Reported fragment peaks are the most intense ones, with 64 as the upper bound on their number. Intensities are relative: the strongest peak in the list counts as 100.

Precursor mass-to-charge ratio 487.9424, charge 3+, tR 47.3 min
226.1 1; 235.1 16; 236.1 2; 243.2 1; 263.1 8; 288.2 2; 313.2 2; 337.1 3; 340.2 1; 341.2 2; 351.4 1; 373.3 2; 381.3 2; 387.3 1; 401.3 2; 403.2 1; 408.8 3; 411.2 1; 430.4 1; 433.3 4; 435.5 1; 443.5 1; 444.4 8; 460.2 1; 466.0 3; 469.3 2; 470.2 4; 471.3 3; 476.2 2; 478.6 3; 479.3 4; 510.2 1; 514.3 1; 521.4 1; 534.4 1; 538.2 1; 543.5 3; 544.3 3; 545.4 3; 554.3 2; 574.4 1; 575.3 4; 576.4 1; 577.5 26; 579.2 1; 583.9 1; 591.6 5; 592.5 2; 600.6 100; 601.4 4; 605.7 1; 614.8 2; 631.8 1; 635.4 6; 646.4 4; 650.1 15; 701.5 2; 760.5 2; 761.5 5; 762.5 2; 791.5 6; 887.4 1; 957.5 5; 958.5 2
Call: YVNKPVDAMALLK - 0.99
PTMs: none; Elemental formula: C67H112N16O18S; Theoretical neutral mass: 1460.8061 Da; Intensity explained: 61%; Cleavages seen: 9 of 12; Order not shown by the fragments: P5-V6, L11-K13
Fragment annotation: a2 = 235.1, b2 = 263.1, y3 = 373.3, b7^2 = 408.8, y4 = 444.4, y9-H2O^2 = 470.2, y9^2 = 479.3, y10^2 = 543.5, y5 = 575.3, y5 isotope = 576.4, y11^2 = 600.6, y6 = 646.4, y12^2 = 650.1, y7 = 761.5, y7 isotope = 762.5, y9 = 957.5, y9 isotope = 958.5

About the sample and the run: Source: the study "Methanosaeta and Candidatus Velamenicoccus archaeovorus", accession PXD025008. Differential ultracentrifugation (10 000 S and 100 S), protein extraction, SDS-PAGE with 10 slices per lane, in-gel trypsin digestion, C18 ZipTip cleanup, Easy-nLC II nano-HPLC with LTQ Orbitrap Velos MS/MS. Sample conditions: run type: fraction series; organism: Methanosaeta and Candidatus Velamenicoccus archaeovorus (enrichment culture); material: cells; medium: methanogenic medium with limonene as carbon source; fraction: gel slice 10. Proteins were proteolysed with trypsin. Mass spectrometer LTQ Orbitrap Velos, fragmentation CID. Fragments were measured at unit resolution, so match them within 0.5 m/z.